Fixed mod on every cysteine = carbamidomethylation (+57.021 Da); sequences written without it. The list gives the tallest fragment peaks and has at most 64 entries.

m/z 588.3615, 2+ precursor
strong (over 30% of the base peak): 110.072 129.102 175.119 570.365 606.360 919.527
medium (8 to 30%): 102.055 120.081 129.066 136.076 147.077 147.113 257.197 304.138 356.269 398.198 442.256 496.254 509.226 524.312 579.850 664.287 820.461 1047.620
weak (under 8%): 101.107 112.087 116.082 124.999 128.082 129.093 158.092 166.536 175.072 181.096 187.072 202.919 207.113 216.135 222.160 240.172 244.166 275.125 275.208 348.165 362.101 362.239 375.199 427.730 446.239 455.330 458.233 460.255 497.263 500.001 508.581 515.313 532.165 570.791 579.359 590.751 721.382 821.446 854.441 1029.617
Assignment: KKVVDPFSKK
Estimated probability: 0.99
Molecular formula: C55H94N14O14
Cleavages seen: 8 of 9
Protein: Small ribosomal subunit protein eS1 (RPS3A, P61247)
Protein positions: 19-28
Taxon: Homo sapiens
Neutral mass: 1174.708 Da
Annotation: 129.102 -> y1-H2O, 606.360 -> y5, 919.527 -> y8, 570.365 -> b5, 147.113 -> y1, 524.312 -> y9^2, 257.197 -> b2, 120.081 -> imm F, 1047.620 -> y9, 579.850 -> prec-NH3^2, 356.269 -> b3, 820.461 -> y7, 442.256 -> b8-H2O^2, 460.255 -> internal-PFSK, 579.359 -> prec-H2O^2, 275.208 -> y2, 1029.617 -> b9, 721.382 -> y6, 216.135 -> internal-SK, 515.313 -> b9^2, 455.330 -> b4, 362.239 -> y3, 240.172 -> b2-NH3, 101.107 -> a1

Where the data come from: Species sampled: Homo sapiens. Conditions of this sample: strain: HEK293T; medium: DMEM with 10% fetal calf serum and 2 mM glutamine; method: Q Exactive, HCD, label-free. Digestion: trypsin. Precursors were fragmented using HCD.